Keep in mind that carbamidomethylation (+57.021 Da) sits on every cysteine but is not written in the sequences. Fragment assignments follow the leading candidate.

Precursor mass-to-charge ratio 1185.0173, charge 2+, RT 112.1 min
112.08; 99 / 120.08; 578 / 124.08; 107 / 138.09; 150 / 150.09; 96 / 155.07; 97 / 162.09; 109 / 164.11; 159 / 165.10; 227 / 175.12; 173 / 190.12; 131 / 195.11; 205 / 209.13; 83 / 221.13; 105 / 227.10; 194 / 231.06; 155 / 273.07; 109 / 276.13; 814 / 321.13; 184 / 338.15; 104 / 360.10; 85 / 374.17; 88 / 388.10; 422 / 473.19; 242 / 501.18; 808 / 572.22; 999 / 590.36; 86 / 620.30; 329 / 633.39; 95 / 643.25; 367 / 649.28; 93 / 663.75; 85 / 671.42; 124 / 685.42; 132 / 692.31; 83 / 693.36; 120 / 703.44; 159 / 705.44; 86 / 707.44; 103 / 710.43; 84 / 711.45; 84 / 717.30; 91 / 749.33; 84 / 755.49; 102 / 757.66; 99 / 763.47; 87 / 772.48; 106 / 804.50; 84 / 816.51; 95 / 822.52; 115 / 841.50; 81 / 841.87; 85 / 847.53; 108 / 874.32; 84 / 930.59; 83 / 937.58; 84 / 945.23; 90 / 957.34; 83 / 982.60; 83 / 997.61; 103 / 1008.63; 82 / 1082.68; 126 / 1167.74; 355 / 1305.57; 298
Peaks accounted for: y1 at 175.12, y6 at 620.30, y12 at 1305.57, b2 at 321.13, y3-NH3 at 374.17, y7-H2O at 717.30, immonium F at 120.08
Peptide: (+42.01)-MFQIPEFEPSEQEDASATDR (tentative, 60%)

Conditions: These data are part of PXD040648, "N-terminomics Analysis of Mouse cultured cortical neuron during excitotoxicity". Derived from Mus musculus. Sample details: strain: C57BL/6; material: primary cortical neurons (embryonic, 7 days in vitro); medium: neurobasal medium with B27; extract: N-terminal peptide enrichment (TAILS); fraction: fraction 1. enzyme=trypsin. Run on LTQ Orbitrap, fragmented with HCD.